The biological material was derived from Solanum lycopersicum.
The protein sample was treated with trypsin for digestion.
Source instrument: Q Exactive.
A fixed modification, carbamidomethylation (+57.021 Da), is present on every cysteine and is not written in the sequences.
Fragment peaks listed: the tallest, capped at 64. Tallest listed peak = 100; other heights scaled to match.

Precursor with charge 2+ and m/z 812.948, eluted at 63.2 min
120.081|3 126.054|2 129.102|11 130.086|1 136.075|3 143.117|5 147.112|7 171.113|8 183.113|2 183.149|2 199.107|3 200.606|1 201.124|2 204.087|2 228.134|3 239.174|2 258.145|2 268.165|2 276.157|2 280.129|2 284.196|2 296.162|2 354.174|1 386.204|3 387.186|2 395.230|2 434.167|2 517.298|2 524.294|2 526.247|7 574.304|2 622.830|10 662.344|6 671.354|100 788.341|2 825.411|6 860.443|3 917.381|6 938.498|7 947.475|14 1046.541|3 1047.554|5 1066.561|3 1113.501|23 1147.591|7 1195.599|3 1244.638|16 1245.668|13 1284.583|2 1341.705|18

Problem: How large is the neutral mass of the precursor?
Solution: Evaluating 2 × (m/z − 1.00728) gives 1623.881 Da.

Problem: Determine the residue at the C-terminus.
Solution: K (lysine).

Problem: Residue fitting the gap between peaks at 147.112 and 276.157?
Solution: The gap equals 129.045 and corresponds to glutamate (E), which has a residue mass of 129.043.

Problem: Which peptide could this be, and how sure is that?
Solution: GLLPPTVSSQQLQEK, near certain

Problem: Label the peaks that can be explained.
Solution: {"y12++": 671.354, "y12": 1341.705, "y11": 1244.638, "y8": 947.475, "y1-H2O": 129.102, "y11++": 622.830, "b2": 171.113, "y10": 1147.591, "y1": 147.112, "y12-H2O++": 662.344, "a2": 143.117, "y9": 1046.541, "y7": 860.443, "int. PT": 199.107, "y3-H2O": 386.204, "y2-H2O": 258.145, "y3-NH3": 387.186, "int. PPTV": 395.230, "int. TV": 201.124, "y2": 276.157, "b3": 284.196, "y10++": 574.304, "int. PPT": 296.162, "int. TV-H2O": 183.113, "y4": 517.298, "y1-NH3": 130.086}

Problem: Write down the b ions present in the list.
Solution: b2 and b3.